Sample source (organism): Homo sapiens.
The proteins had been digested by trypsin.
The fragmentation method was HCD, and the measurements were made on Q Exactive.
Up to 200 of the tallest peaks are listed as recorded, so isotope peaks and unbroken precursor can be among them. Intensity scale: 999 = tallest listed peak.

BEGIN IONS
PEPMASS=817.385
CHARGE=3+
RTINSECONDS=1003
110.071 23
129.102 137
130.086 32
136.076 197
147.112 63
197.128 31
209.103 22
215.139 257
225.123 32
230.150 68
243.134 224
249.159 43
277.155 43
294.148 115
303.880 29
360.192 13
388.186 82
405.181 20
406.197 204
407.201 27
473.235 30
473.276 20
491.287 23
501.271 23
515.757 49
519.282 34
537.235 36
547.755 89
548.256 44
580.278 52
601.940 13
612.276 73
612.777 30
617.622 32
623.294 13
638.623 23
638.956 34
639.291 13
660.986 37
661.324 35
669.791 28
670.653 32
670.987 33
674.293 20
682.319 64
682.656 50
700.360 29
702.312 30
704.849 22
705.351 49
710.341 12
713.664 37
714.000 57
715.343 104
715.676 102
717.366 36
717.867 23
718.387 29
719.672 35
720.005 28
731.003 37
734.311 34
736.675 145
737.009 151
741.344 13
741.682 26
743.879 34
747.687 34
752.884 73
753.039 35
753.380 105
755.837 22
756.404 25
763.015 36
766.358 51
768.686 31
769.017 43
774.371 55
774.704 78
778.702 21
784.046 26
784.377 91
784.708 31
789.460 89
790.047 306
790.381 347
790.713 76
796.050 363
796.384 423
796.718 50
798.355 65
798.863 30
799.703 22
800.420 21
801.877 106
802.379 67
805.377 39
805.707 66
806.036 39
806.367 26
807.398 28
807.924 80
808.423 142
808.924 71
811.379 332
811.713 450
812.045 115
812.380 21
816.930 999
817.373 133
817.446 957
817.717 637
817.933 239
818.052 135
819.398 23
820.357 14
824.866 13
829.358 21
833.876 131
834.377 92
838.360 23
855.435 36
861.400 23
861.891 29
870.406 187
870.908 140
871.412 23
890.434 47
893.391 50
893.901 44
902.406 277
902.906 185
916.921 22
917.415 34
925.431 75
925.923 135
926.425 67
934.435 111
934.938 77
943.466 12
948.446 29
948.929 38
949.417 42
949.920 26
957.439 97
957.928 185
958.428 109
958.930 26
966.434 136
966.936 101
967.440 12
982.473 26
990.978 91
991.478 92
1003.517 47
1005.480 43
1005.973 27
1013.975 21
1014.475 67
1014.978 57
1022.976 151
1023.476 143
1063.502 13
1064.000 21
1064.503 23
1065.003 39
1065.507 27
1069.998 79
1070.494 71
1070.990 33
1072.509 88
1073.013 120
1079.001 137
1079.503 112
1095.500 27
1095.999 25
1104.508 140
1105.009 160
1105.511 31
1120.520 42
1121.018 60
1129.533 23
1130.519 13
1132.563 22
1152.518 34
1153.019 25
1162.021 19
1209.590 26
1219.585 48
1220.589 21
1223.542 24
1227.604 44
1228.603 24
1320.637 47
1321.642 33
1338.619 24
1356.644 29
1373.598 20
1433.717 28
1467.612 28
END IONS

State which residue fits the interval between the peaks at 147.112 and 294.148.
The gap equals 147.036 and corresponds to methionine (M) with oxidation, which has a residue mass of 147.035.

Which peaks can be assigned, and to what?
110.071 (immonium H), 129.102 (y1-H2O), 130.086 (y1-NH3), 136.076 (immonium Y), 147.112 (y1), 209.103 (internal HA), 215.139 (a2), 225.123 (b2-H2O), 230.150 (y2-CH4SO), 243.134 (b2), 249.159 (internal LY-CO), 277.155 (internal LY), 294.148 (y2), 388.186 (b3-H2O), 405.181 (y3-H2O), 406.197 (b3), 407.201 (b3 isotope), 473.235 (y4-CH4SO), 491.287 (a4), 501.271 (b4-H2O), 515.757 (y8-CH4SO 2+), 519.282 (b4), 537.235 (y4), 547.755 (y8 2+), 548.256 (y8 2+ isotope), 580.278 (y9-CH4SO 2+), 612.276 (y9 2+), 612.777 (y9 2+ isotope), 669.791 (y10 2+), 674.293 (y5), 682.319 (y16 3+), 682.656 (y16 3+ isotope), 702.312 (y11-CH4SO 2+), 734.311 (y11 2+), 736.675 (y17 3+), 737.009 (y17 3+ isotope), 766.358 (y12-CH4SO 2+), 774.371 (y18 3+), 774.704 (y18 3+ isotope), 796.050 (precursor-CH4SO 3+), 796.384 (precursor-CH4SO 3+ isotope), 796.718 (precursor-CH4SO 3+ 2nd isotope), 798.355 (y12 2+), 798.863 (y12 2+ isotope), 801.877 (y13-CH4SO 2+), 802.379 (y13-CH4SO 2+ isotope), 807.398 (b13 2+), 811.379 (precursor-H2O 3+), 811.713 (precursor-H2O 3+ isotope), 812.045 (precursor-H2O 3+ 2nd isotope), 812.380 (precursor-H2O 3+ 3rd isotope), 824.866 (y13-H2O 2+), 833.876 (y13 2+), 834.377 (y13 2+ isotope), 855.435 (b7), 870.406 (y14-CH4SO 2+), 870.908 (y14-CH4SO 2+ isotope), 871.412 (y14-CH4SO 2+ 2nd isotope), 902.406 (y14 2+), 902.906 (y14 2+ isotope), 934.435 (y15-CH4SO 2+), 934.938 (y15-CH4SO 2+ isotope), 948.446 (b15-H2O 2+), 957.928 (y15-NH3 2+), 958.428 (y15-NH3 2+ isotope), 958.930 (y15-NH3 2+ 2nd isotope), 966.434 (y15 2+), 966.936 (y15 2+ isotope), 967.440 (y15 2+ 2nd isotope), 990.978 (y16-CH4SO 2+), 991.478 (y16-CH4SO 2+ isotope), 1005.480 (b16-H2O 2+), 1005.973 (b16-H2O 2+ isotope), 1013.975 (y16-H2O 2+), 1014.475 (b16 2+), 1014.978 (b16 2+ isotope), 1022.976 (y16 2+), 1023.476 (y16 2+ isotope), 1069.998 (b17-H2O 2+), 1070.494 (b17-H2O 2+ isotope), 1070.990 (b17-H2O 2+ 2nd isotope), 1072.509 (y17-CH4SO 2+), 1073.013 (y17-CH4SO 2+ isotope), 1079.001 (b17 2+), 1079.503 (b17 2+ isotope), 1095.500 (y17-H2O 2+), 1095.999 (y17-H2O 2+ isotope), 1104.508 (y17 2+), 1105.009 (y17 2+ isotope), 1105.511 (y17 2+ 2nd isotope), 1152.518 (b18 2+), 1153.019 (b18 2+ isotope), 1209.590 (b10-H2O), 1223.542 (y9), 1227.604 (b10), 1228.603 (b10 isotope), 1338.619 (b11-H2O), 1356.644 (b11), 1467.612 (y11)

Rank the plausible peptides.
ELYIQHAKEDETRYHNEM(ox)K, almost certain